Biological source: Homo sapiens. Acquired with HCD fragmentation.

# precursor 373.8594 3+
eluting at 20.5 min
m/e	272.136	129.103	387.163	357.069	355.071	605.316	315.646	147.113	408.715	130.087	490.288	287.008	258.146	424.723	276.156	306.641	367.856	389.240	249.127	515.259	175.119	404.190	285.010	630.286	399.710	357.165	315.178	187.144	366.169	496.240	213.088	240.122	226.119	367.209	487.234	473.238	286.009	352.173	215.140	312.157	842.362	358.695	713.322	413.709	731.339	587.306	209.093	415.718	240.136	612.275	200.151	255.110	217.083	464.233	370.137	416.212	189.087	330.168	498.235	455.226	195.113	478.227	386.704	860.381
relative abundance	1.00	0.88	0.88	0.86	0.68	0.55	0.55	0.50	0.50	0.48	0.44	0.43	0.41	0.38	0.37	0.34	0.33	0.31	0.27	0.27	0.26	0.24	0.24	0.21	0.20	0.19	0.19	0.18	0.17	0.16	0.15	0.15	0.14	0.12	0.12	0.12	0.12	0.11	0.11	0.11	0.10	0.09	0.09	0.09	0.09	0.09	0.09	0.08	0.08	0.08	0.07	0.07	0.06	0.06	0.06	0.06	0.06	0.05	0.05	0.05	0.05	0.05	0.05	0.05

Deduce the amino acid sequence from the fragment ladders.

For precursor m/z 373.8594 and charge 3+: neutral mass 1118.556 Da.

The y ladder begins at 19.018 (water plus a proton) and is read from the C-terminus:
y1 147.113: +128.095 = K
y2 276.156: +129.043 = E
y3 389.240: +113.084 = L/I
y4 490.288: +101.048 = T
y5 605.316: +115.028 = D
Gap from the last y ion to MH+: 514.25 = a gap, not read here

b ladder as read from the N-terminus, with a proton (1.007) as the base:
b2 272.136: +271.129 = maybe D + R; order not shown
b3 387.163: +115.027 = D
b4 515.259: +128.096 = K
b5 630.286: +115.027 = D
b6 731.339: +101.053 = T
From the last b ion to the whole peptide (MH+ - H2O): 370.21 = a gap, not read here

Partial sequence: [gap 271.129]DKDTLEK. Read L as L or I.

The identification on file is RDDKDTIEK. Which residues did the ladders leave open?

- RD: calculated 271.128, observed 271.129
Total: 1118.557 Da calculated, 1118.556 Da from the precursor.

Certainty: 99%
Assignments: y1 +K 147.113, y2 +E 276.156, y3 +I 389.240, y4 +T 490.288, y5 +D 605.316, y6(2+) +K 367.209, y7(2+) +D 424.723, b2 +RD 272.136, b3 +D 387.163, b4 +K 515.259, b5 +D 630.286, b5(2+) 315.646, b6 +T 731.339, b6(2+) 366.169, b8(2+) +IE 487.234, y1-H2O 129.103, y1-NH3 130.087, y2-H2O 258.146, y5-H2O 587.306, y6-NH3(2+) 358.695, y7-H2O(2+) 415.718, y7-NH3(2+) 416.212, b2-NH3 255.110, b3-NH3 370.137, b4-NH3 498.235, b4-H2O(2+) 249.127, b5-H2O 612.275, b5-H2O(2+) 306.641, b6-H2O 713.322, b6-H2O(2+) 357.165, b7-H2O(2+) 413.709, b8-H2O(2+) 478.227, precursor-H2O(3+) 367.856, internal TI-CO 187.144, internal DT-CO 189.087, internal TI 215.140, internal DT 217.083, internal DTI-H2O 312.157, internal DTI 330.168